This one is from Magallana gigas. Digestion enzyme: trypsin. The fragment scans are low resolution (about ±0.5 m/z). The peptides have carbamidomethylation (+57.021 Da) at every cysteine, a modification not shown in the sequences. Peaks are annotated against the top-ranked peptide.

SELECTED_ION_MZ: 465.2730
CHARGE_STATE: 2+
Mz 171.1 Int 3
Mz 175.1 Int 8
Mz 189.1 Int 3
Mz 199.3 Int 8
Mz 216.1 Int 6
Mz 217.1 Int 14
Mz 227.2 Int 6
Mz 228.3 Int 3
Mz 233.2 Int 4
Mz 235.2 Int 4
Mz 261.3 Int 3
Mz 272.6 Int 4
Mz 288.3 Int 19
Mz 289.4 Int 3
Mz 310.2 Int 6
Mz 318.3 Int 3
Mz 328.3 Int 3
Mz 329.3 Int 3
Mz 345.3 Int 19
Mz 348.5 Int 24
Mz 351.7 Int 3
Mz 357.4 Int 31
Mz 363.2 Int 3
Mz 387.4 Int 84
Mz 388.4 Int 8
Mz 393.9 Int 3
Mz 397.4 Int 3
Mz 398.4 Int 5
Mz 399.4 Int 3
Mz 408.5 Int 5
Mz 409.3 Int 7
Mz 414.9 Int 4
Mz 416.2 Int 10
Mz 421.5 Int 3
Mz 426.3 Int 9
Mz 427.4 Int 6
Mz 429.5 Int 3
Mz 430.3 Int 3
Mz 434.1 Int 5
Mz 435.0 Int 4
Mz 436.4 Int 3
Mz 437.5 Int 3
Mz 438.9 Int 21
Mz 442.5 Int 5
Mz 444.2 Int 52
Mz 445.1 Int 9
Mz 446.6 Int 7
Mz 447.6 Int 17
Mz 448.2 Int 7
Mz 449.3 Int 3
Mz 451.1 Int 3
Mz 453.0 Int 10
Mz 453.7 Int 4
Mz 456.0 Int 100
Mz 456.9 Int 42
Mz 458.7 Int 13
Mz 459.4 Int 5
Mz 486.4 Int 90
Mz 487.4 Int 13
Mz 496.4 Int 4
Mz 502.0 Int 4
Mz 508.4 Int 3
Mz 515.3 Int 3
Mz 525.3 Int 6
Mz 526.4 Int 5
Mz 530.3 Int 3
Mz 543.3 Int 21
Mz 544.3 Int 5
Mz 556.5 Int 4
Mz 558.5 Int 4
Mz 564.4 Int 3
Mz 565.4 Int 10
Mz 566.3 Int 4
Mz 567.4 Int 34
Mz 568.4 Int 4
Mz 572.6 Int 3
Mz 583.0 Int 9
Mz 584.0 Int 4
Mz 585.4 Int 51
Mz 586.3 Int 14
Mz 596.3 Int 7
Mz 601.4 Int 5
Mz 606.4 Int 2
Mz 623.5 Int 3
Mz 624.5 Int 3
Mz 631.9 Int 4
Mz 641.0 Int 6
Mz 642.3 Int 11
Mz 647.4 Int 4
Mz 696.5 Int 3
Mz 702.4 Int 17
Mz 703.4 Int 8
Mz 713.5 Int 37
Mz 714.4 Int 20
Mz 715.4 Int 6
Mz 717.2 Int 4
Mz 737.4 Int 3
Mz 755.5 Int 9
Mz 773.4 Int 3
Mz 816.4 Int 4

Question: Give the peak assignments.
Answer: 175.1 [y1], 288.3 [y2], 387.4 [y3], 486.4 [y4], 585.4 [y5], 713.5 [y6], 357.4 [y6²⁺], 217.1 [b2], 345.3 [b3], 444.2 [b4], 543.3 [b5], 642.3 [b6], 755.5 [b7], 426.3 [b4-H2O], 525.3 [b5-H2O], 737.4 [b7-H2O], 189.1 [a2], 456.0 [parent-H2O²⁺], 388.4 [y3 iso1], 445.1 [b4 iso1], 487.4 [y4 iso1], 544.3 [b5 iso1], 586.3 [y5 iso1], 714.4 [y6 iso1]

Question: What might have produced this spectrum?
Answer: TDQVVVLR
Reliability: 0.99

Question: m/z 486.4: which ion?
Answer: m/z 486.4 is assigned as y4, that is, the last 4 residues (VVLR), charge 1+.